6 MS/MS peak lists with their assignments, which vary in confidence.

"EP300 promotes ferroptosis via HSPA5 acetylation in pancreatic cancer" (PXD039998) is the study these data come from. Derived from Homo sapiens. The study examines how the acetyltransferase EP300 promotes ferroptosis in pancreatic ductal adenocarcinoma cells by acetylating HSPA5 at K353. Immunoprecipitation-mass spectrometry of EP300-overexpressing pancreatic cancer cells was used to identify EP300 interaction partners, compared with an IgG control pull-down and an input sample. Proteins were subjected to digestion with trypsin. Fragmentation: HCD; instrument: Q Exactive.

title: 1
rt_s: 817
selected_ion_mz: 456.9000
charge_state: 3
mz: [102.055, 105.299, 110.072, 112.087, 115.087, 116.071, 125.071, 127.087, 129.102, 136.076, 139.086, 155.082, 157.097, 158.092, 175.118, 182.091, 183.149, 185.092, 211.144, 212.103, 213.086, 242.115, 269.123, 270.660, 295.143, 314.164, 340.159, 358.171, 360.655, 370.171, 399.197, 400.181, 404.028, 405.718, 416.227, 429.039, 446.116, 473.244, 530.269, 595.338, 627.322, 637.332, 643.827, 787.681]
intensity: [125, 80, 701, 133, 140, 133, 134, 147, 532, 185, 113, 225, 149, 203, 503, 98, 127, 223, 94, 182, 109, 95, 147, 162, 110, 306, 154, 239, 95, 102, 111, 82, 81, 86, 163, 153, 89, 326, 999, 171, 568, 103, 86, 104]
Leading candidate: GGKDPLSSPGGPGSR
How sure: highly likely
Not ruled out: n/a
Chemical formula: C56H93N19O21 | Calculated mass: 1367.6793 Da | Observed mass: 1367.678 Da | Order not shown by the fragments: G1-D4, P5-S8, P12-S14
Explained peaks: 175.12 -> y1, 416.23 -> y4, 473.24 -> y5, 530.27 -> y6, 627.32 -> y7, 314.16 -> y7++, 358.17 -> b4, 158.09 -> y1-NH3, 399.20 -> y4-NH3, 340.16 -> b4-H2O, 637.33 -> b7-H2O, 127.09 -> internal-PG-CO, 155.08 -> internal-PG, 157.10 -> internal-SP-CO, 183.15 -> internal-PL-CO, 185.09 -> internal-SP, 211.14 -> internal-PL, 212.10 -> internal-PGG, 213.09 -> internal-DP, 242.12 -> internal-SPG, 269.12 -> internal-GGPG, 112.09 -> immonium R-NH3

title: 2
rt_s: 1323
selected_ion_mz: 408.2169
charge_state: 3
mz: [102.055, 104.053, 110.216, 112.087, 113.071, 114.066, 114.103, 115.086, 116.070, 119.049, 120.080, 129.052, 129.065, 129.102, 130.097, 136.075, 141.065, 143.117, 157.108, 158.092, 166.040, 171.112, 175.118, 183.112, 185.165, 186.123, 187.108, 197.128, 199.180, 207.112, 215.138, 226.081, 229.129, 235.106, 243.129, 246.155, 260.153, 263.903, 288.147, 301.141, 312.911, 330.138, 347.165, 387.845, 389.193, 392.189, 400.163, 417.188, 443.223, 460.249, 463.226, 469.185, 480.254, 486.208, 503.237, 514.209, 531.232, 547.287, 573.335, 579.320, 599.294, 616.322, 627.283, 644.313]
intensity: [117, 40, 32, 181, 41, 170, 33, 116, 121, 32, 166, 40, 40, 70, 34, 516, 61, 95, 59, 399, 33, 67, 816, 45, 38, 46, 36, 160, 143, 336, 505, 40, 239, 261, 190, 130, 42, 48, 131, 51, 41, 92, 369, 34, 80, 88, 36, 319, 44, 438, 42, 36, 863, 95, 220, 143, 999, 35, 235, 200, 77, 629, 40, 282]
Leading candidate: RMENLVAYAR
How sure: almost certain
Not ruled out: n/a
Chemical formula: C52H87N17O15S | Calculated mass: 1221.6288 Da | Observed mass: 1221.629 Da | Order not shown by the fragments: R1-M2, A7-Y8
Explained peaks: 175.12 -> y1, 246.16 -> y2, 480.25 -> y4, 579.32 -> y5, 288.15 -> b2, 417.19 -> b3, 531.23 -> b4, 644.31 -> b5, 157.11 -> y1-H2O, 158.09 -> y1-NH3, 229.13 -> y2-NH3, 392.19 -> y3-NH3, 463.23 -> y4-NH3, 400.16 -> b3-NH3, 514.21 -> b4-NH3, 627.28 -> b5-NH3, 260.15 -> a2, 389.19 -> a3, 503.24 -> a4, 616.32 -> a5, 143.12 -> internal-VA-CO, 171.11 -> internal-VA, 207.11 -> internal-AY-CO, 235.11 -> internal-AY, 102.06 -> immonium E, 104.05 -> immonium M, 112.09 -> immonium R-NH3, 136.08 -> immonium Y

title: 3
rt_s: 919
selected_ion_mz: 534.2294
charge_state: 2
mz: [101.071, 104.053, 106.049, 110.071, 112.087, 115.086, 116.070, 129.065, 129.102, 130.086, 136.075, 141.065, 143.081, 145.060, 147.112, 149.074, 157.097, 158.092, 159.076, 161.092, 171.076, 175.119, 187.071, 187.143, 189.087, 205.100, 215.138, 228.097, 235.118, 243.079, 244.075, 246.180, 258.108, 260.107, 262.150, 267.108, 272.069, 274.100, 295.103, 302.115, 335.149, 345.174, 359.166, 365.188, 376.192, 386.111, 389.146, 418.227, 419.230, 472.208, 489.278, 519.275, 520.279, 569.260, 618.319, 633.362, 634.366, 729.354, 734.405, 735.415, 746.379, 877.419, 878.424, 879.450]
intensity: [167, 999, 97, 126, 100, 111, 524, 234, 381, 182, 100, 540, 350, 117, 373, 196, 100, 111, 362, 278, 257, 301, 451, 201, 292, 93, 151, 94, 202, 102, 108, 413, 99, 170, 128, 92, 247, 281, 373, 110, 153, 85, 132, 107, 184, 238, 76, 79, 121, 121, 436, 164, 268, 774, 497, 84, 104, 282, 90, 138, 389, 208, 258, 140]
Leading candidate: [Gln->pyro-Glu]-QC[Carbamidomethyl]NLPHC[Carbamidomethyl]R
How sure: highly likely
Not ruled out: n/a
Chemical formula: C42H66N16O13S2 | Calculated mass: 1066.4437 Da | Observed mass: 1066.444 Da | Order not shown by the fragments: Q1-C2
Explained peaks: 175.12 -> y1, 335.15 -> y2, 472.21 -> y3, 569.26 -> y4, 272.07 -> b2, 386.11 -> b3, 158.09 -> y1-NH3, 244.08 -> a2, 101.07 -> immonium Q, 110.07 -> immonium H, 112.09 -> immonium R-NH3

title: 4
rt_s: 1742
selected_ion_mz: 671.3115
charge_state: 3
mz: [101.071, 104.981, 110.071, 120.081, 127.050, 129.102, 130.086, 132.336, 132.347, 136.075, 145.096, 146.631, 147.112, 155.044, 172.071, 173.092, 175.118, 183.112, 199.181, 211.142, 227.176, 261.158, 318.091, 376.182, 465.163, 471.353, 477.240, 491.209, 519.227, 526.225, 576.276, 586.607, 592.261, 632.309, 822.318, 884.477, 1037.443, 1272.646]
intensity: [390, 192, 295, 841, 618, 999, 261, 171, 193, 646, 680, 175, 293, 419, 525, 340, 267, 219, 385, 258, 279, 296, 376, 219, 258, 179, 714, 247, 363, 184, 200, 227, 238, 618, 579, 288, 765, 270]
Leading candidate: GNSDDFILISKDDDGSSAR
How sure: highly likely
Not ruled out: n/a
Chemical formula: C82H130N24O35 | Calculated mass: 2010.9130 Da | Observed mass: 2010.913 Da | Order not shown by the fragments: G1-N2, S3-I7, S10-K11, G15-A18
Explained peaks: 175.12 -> y1, 477.24 -> y5, 592.26 -> y6, 822.32 -> y8, 1037.44 -> y10, 519.23 -> y10++, 632.31 -> y12++, 172.07 -> b2, 155.04 -> b2-NH3, 318.09 -> internal-SDD, 376.18 -> internal-DFI, 491.21 -> internal-DDFI, 120.08 -> immonium F

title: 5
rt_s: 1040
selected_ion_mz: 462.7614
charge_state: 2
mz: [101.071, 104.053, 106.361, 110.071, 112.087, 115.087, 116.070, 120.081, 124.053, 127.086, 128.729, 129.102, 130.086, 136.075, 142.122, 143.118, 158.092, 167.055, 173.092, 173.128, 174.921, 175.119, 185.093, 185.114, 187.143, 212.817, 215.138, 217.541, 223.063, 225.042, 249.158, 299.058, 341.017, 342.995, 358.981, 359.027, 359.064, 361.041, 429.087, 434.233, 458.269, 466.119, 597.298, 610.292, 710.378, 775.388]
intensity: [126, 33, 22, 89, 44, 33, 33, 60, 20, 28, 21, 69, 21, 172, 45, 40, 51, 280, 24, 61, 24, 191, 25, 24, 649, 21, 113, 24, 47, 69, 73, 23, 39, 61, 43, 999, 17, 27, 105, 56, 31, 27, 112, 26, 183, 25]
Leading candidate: no confident match
Observed mass: 923.508 Da

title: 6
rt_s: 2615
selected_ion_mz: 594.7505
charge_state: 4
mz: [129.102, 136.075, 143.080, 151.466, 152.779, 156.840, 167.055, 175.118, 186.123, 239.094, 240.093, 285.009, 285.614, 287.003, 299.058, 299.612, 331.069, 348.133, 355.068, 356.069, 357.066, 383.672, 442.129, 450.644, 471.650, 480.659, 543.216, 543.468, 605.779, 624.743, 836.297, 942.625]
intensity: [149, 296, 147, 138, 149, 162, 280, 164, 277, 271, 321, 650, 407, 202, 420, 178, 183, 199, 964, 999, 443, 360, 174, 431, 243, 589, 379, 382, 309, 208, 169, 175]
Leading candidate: unassigned
Observed mass: 2374.973 Da